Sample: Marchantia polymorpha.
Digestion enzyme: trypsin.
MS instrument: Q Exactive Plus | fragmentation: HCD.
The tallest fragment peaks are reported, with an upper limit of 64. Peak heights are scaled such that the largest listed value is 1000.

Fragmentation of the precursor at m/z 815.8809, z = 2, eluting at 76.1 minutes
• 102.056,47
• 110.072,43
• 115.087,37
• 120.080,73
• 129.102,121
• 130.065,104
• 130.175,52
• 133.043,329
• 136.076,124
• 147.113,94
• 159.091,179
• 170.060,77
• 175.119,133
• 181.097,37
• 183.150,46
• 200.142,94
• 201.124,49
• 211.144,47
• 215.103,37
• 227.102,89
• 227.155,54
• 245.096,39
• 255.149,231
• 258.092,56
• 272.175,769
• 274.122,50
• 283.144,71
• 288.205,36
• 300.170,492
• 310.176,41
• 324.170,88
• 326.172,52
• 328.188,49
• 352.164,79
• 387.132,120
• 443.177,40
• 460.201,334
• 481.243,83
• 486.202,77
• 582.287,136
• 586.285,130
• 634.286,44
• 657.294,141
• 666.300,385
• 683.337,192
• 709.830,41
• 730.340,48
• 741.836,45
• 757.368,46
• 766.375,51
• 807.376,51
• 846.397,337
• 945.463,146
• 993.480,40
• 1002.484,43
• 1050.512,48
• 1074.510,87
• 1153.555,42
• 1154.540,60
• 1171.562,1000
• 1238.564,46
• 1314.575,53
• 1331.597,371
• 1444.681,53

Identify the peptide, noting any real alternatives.
WLC(+57.02)PEVYTTGNYK
Assignment confidence: 99%
Other contenders: -

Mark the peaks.
102.056 = imm. E, 129.102 = y(1)-H2O+, 133.043 = imm. C(cam), 136.076 = imm. Y, 147.113 = y(1)+, 159.091 = imm. W, 227.102 = int. PE, 258.092 = int. C(+57.02)P, 272.175 = a(2)+, 274.122 = int. LC(+57.02), 300.170 = b(2)+, 310.176 = y(2)+, 326.172 = int. PEV, 387.132 = int. C(+57.02)PE, 460.201 = b(3)+, 481.243 = y(4)+, 486.202 = int. C(+57.02)PEV, 582.287 = y(5)+, 586.285 = y(10)++, 657.294 = y(11)-H2O++, 666.300 = y(11)++, 683.337 = y(6)+, 807.376 = precursor-NH3++, 846.397 = y(7)+, 945.463 = y(8)+, 1074.510 = y(9)+, 1153.555 = y(10)-H2O+, 1154.540 = y(10)-NH3+, 1171.562 = y(10)+, 1314.575 = y(11)-NH3+, 1331.597 = y(11)+, 1444.681 = y(12)+

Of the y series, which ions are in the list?
y1, y2, y4, y5, y6, y7, y8, y9, y10, y11 and y12.

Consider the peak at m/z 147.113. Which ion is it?
m/z 147.113: y(1)+, the last residue (K), charge 1+.

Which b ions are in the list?
b2 and b3.

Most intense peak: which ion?
Peak at m/z 1171.562, assigned y(10)+: the last 10 residues (PEVYTTGNYK), charge 1+.